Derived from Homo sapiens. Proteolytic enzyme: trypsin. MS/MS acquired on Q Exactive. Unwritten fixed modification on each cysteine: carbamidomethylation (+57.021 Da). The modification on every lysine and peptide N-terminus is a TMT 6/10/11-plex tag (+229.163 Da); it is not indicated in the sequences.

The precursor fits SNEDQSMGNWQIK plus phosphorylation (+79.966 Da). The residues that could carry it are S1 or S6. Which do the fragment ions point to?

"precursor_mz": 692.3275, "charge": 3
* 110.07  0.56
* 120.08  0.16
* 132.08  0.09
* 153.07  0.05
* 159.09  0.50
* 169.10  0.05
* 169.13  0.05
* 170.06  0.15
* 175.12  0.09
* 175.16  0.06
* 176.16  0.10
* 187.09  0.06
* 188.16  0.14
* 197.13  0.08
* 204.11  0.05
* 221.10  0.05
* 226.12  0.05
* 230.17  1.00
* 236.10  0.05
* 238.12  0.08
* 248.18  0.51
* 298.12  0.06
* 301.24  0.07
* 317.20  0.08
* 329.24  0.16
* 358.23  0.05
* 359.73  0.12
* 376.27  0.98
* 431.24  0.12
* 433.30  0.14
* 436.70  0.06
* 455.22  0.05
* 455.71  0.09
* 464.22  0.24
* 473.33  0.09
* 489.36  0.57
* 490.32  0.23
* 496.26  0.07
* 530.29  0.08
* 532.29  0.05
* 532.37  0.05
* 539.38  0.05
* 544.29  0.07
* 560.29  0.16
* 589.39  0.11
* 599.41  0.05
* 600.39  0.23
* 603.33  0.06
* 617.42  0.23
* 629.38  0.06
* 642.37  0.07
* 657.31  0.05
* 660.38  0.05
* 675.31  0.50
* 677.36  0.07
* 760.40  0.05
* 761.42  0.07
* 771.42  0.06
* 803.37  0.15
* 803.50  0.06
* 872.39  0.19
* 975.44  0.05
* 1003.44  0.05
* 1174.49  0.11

Fits S6, not S1: b3 at 560.29, b4 at 675.31 and b5 at 803.37. The modified site is S6, giving SNEDQS(ph)MGNWQIK.

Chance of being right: 99%
Ions assigned: {"cleaved tag": 230.17, "y1": 376.27, "y2": 489.36, "immonium W": 159.09, "b4": 675.31, "y3": 617.42, "y3-NH3": 600.39, "b6-H3PO4": 872.39, "b3": 560.29, "b5": 803.37, "b2": 431.24, "b9-H3PO4": 1174.49, "b1": 317.20, "y4": 803.50, "y3-H2O": 599.41, "b7-H3PO4": 1003.44, "b4-H2O": 657.31, "a3": 532.29}